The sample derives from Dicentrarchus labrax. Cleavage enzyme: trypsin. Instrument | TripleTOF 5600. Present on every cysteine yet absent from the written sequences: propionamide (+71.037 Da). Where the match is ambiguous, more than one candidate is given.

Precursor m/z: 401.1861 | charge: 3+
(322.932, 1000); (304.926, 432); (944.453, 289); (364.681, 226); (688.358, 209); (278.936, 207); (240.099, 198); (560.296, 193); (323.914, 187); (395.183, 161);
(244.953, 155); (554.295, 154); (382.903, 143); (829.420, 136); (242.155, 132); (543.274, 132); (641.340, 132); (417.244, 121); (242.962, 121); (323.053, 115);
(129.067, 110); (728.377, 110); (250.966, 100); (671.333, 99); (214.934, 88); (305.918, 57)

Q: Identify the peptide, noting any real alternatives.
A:
1. EQDTSSHLER: near certain

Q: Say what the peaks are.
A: 240.10 [b2-H2O]; 364.68 [y6++]; 395.18 [precursor-H2O+++]; 417.24 [y3]; 554.30 [y4]; 641.34 [y5]; 728.38 [y6]; 829.42 [y7]; 944.45 [y8]

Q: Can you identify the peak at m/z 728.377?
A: What appears at m/z 728.377 is y6, namely the last 6 residues (SSHLER), charge 1+.

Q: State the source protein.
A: Myosin heavy chain, fast skeletal muscle (LOC127353475, A0A8P4GDD8), residues 1767 to 1776; the same sequence is also encoded elsewhere (other genes: 15).

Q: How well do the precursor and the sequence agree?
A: Since the calculated m/z is 401.1863, the error works out to -0.5 ppm.

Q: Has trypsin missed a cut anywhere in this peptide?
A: No, none.